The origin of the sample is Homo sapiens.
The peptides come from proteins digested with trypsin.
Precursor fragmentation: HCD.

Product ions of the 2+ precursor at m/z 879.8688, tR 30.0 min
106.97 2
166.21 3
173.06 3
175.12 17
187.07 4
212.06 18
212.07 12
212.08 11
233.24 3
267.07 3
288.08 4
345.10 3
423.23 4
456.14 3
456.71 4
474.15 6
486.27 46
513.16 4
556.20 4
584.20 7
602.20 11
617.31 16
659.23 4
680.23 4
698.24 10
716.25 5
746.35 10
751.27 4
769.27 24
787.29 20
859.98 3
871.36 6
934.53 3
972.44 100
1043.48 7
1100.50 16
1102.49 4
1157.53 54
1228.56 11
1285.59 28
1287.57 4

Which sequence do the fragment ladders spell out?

The precursor m/z of 879.8688 at charge 2+ translates to a neutral mass of 1757.723 Da.

The y series is read from the C-terminus and starts from water plus a proton (19.018):
y1 175.12: +156.10 = R
y? 486.27: +311.15 = a gap (residues unknown)
y? 617.31: +131.04 = M
y? 746.35: +129.04 = E
y? 972.44: +226.09 = a gap, perhaps E + P
y? 1043.48: +71.04 = A
y? 1100.50: +57.02 = G
y? 1157.53: +57.03 = G
y? 1228.56: +71.03 = A
y? 1285.59: +57.03 = G
Gap from the last y ion to MH+: 473.14 = a gap (residues unknown)

Series: b; read from: N-terminus; start: a proton (1.007):
b2 173.06: +172.05 = a gap, perhaps D + G
b3 288.08: +115.02 = D
b4 345.10: +57.02 = G
b5 474.15: +129.05 = E
b? 602.20: +128.05 = a gap, perhaps Q, or A + G
b? 659.23: +57.03 = G
b? 716.25: +57.02 = G
b? 787.29: +71.04 = A

That gives {172.05}DGEGAGGA{226.09}EM{311.15}R; these steps do not settle the rest.

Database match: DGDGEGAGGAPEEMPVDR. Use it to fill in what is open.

172.05 = DG (calculated 172.048)
226.09 = PE (calculated 226.095)
311.15 = PVD (calculated 311.148)
The peptide's calculated mass is 1757.716 Da.

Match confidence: secure
Fragment assignments:
- 173.06: b2
- 175.12: y1
- 187.07: internal GE
- 288.08: b3
- 345.10: b4
- 456.14: b5-H2O
- 474.15: b5
- 486.27: y4
- 513.16: b6-H2O
- 584.20: b7-H2O
- 602.20: b7
- 617.31: y5
- 659.23: b8
- 698.24: b9-H2O
- 716.25: b9
- 746.35: y6
- 769.27: b10-H2O
- 787.29: b10
- 972.44: y8
- 1043.48: y9
- 1100.50: y10
- 1157.53: y11
- 1228.56: y12
- 1285.59: y13